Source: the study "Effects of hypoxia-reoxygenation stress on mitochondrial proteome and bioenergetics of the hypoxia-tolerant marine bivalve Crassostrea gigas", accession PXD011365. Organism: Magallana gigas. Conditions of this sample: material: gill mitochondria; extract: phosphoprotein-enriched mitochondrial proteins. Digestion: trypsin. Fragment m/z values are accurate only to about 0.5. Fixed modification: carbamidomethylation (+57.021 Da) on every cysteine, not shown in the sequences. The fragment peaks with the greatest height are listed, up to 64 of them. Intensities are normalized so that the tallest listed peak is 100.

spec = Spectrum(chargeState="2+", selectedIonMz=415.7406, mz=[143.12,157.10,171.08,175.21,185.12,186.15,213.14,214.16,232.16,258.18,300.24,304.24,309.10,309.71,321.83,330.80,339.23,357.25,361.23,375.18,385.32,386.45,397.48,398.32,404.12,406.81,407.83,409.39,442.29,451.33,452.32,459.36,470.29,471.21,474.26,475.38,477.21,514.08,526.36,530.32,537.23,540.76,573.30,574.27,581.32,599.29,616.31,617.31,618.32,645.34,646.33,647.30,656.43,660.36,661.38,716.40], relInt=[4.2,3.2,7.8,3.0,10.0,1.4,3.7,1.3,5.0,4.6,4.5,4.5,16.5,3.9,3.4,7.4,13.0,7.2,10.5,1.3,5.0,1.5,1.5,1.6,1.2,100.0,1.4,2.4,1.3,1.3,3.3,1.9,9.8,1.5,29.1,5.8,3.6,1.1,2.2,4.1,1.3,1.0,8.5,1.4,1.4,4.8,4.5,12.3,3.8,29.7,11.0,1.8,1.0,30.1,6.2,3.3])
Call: GLSVLEGR
P(correct): 99%
Chemical formula: C35H63N11O12; Error: +1.1 ppm; Matched intensity: 64%; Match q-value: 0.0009; Neutral mass: 829.467 Da; Order not fixed by the main ion series: G1-L2
Fragment annotation: a2 (143.12), y1-H2O (157.10), b2 (171.08), y1 (175.21), y2 (232.16), b3 (258.18), y6²⁺ (330.80), b4-H2O (339.23), b4 (357.25), y3 (361.23), precursor-H2O²⁺ (406.81), b5-H2O (452.32), b5 (470.29), b5 M+1 (471.21), y4 (474.26), y4 M+1 (475.38), y5 (573.30), y5 M+1 (574.27), b6 (599.29), y6 (660.36), y6 M+1 (661.38)